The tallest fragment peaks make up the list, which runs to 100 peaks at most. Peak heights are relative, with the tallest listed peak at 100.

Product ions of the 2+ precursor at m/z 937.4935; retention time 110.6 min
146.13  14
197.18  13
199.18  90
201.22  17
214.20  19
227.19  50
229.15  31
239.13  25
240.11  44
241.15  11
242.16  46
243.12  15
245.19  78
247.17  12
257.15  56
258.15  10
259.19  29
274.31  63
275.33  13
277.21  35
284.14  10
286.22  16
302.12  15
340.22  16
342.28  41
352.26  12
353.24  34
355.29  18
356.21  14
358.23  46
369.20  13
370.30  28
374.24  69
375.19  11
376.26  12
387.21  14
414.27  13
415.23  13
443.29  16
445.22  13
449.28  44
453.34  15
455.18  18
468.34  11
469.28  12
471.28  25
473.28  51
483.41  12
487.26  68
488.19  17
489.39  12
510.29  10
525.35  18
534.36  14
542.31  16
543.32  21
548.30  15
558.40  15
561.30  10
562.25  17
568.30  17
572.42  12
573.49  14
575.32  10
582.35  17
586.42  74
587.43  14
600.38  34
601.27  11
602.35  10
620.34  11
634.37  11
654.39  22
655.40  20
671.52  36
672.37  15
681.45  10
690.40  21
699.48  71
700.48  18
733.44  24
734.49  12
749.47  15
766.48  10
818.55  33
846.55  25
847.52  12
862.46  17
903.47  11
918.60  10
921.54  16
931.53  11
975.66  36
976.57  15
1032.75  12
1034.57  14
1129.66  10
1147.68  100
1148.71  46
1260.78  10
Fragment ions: 245.19 = y2 | 358.23 = y3 | 227.19 = b2 | 342.28 = b3 | 471.28 = b4 | 600.38 = b5 | 699.48 = b6 | 846.55 = b7 | 975.66 = b8 | 1032.75 = b9 | 1147.68 = b10 | 1260.78 = b11 | 468.34 = y4-H2O | 453.34 = b4-H2O | 582.35 = b5-H2O | 681.45 = b6-H2O | 1129.66 = b10-H2O | 199.18 = a2 | 443.29 = a4 | 572.42 = a5 | 818.55 = a7 | 601.27 = b5 iso1 | 700.48 = b6 iso1 | 847.52 = b7 iso1 | 976.57 = b8 iso1 | 1148.71 = b10 iso1
Call: ILDEEVFEGDIQQLLI [tentative, 50%] or ILDEEVFEGDIQQLLL [tentative, 50%]
The I/L forms fit the peaks equally well.
Observed mass: 1872.972 Da

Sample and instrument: Peptides were produced with trypsin as the protease. Fragmentation | HCD. Fragment m/z values are accurate only to about 0.5.